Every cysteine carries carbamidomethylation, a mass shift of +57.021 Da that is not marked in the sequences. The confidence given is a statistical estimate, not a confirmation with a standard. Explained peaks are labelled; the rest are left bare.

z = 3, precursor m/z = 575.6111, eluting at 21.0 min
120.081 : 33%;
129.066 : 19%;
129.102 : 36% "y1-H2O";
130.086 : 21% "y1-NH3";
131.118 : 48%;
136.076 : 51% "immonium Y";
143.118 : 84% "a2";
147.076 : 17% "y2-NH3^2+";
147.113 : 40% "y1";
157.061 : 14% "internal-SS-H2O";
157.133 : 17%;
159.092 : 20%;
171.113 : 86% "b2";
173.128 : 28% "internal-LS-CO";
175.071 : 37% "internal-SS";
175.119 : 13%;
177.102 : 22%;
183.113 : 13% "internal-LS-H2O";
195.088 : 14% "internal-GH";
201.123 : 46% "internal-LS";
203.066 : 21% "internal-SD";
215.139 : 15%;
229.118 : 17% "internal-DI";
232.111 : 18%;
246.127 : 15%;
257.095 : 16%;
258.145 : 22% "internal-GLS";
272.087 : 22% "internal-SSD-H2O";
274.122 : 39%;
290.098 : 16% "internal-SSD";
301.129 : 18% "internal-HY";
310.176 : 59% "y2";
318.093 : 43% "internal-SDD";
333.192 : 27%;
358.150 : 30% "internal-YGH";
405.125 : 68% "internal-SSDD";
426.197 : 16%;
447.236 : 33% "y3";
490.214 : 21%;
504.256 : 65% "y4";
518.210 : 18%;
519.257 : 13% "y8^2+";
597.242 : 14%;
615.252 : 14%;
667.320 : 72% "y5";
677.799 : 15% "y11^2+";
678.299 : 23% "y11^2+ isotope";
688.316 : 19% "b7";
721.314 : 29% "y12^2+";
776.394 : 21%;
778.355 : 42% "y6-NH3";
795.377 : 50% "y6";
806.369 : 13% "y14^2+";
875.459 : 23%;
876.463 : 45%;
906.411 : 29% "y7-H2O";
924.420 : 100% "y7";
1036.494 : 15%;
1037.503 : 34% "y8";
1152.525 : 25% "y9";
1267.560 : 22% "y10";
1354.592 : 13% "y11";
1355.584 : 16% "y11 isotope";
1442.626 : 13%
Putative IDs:
- LGLSSDDIEQYGHYK, probability 0.99
Mods: none | Monoisotopic mass: 1723.8053 Da | Share of listed intensity explained: 74% | Backbone bonds with an ion: 14 of 14 | Neutral mass: 1723.811 Da

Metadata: enzyme=trypsin. Fragmentation: HCD; instrument: Q Exactive.